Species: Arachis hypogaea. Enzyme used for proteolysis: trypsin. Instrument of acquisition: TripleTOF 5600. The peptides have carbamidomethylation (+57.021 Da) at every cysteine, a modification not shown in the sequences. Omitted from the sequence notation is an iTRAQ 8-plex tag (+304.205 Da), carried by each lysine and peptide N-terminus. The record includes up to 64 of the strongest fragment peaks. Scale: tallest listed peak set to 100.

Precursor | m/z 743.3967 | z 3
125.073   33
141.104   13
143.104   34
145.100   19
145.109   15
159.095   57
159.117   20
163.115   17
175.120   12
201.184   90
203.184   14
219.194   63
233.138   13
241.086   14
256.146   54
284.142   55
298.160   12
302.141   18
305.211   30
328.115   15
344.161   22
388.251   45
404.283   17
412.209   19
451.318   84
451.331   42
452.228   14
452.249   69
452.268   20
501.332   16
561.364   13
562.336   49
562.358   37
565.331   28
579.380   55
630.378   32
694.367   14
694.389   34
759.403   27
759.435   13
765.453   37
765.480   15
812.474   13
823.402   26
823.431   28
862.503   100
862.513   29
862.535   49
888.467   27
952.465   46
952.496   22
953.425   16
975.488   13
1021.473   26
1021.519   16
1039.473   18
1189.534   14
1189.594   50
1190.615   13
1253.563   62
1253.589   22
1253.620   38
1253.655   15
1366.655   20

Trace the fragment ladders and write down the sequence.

Precursor neutral mass is 2227.168 Da (m/z 743.3967, charge state 3+).

y ions in order from the C-terminus, measured from water plus a proton (19.018):
y1 451.318: +432.300 = K(+304.21)
y2 579.380: +128.062 = Q
y3 765.453: +186.073 = W
y4 862.513: +97.060 = P
Subtracting the last y ion from MH+: 1365.66 = a gap (residues unknown)

The b series is read from the N-terminus and starts from a proton (1.007):
b1 452.249: +451.242 = M(+15.99) with the terminal +304.21
b2 565.331: +113.082 = L/I
b3 694.367: +129.036 = E
b5 952.465: +258.098 = perhaps E + E
b? 1253.589: +301.124 = maybe D + W; order not shown
b? 1366.655: +113.066 = L/I

These singly charged ions give only part of the sequence: M(+15.99)LE{258.098}{301.124}LPWQK. Read L as L or I.

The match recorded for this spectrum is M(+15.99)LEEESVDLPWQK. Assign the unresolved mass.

The gap of 258.098 is EE, calculated 258.085.
The gap of 301.124 is SVD, calculated 301.127.
The whole peptide comes to 2227.166 Da, against 2227.168 measured.

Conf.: 99%
Peak annotations:
| m/z | ion |
|---|---|
| 451.318 | y(1) |
| 579.380 | y(2) |
| 765.453 | y(3) |
| 862.513 | y(4) |
| 452.249 | b(1) |
| 565.331 | b(2) |
| 694.367 | b(3) |
| 823.431 | b(4) |
| 952.465 | b(5) |
| 1039.473 | b(6) |
| 1253.589 | b(8) |
| 1366.655 | b(9) |
| 561.364 | y(2)-H2O |
| 562.358 | y(2)-NH3 |
| 694.389 | y(9)-H2O(2+) |
| 759.403 | y(10)-NH3(2+) |
| 501.332 | b(2)-CH4SO |
| 630.378 | b(3)-CH4SO |
| 888.467 | b(5)-CH4SO |
| 975.488 | b(6)-CH4SO |
| 1021.473 | b(6)-H2O |
| 1189.594 | b(8)-CH4SO |
| 159.095 | imm(W) |
| 305.211 | whole tag |